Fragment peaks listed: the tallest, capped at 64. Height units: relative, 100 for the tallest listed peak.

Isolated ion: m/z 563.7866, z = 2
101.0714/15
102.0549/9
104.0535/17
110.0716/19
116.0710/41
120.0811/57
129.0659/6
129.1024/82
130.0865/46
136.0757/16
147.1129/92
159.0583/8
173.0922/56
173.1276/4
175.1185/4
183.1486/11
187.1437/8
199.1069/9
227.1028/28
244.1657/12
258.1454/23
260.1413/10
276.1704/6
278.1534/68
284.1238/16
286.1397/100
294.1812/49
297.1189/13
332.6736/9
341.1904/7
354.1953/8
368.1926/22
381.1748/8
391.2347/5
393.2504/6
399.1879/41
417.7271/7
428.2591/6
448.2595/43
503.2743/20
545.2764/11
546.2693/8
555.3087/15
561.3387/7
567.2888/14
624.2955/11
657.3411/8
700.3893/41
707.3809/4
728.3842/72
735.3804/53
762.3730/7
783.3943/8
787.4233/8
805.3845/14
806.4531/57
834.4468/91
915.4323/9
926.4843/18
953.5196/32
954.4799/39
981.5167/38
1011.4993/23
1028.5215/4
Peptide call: ARFQPGAPEGP (almost certain)
Molecular formula: C50H75N15O15
Theoretical neutral mass: 1125.5567 Da
Error: +1.7 ppm
Explained intensity: 30%
Source protein: Mitogen-activated protein kinase 3 (Mapk3, Q63844)
Observed mass: 1125.559 Da
Annotation: y1 at 116.0710, y2 at 173.0922, y4 at 399.1879, y7 at 624.2955, b4 at 503.2743, b6 at 657.3411, b7 at 728.3842, b9 at 954.4799, b10 at 1011.4993, y3-H2O at 284.1238, y4-H2O at 381.1748, a7 at 700.3893, a9 at 926.4843, Imm-Q at 101.0714, Imm-E at 102.0549, Imm-F at 120.0811

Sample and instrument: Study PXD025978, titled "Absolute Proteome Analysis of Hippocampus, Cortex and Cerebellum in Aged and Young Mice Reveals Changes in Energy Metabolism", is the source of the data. Source species: Mus musculus. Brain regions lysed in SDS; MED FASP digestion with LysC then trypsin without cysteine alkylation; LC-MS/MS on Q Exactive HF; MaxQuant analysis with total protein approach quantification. Sample details: strain: C57BL/10J; extract: SDS lysate, MED FASP LysC and trypsin digest. Peptides were generated by digestion with trypsin. For these measurements the instrument was Q Exactive HF and fragmentation was done by HCD.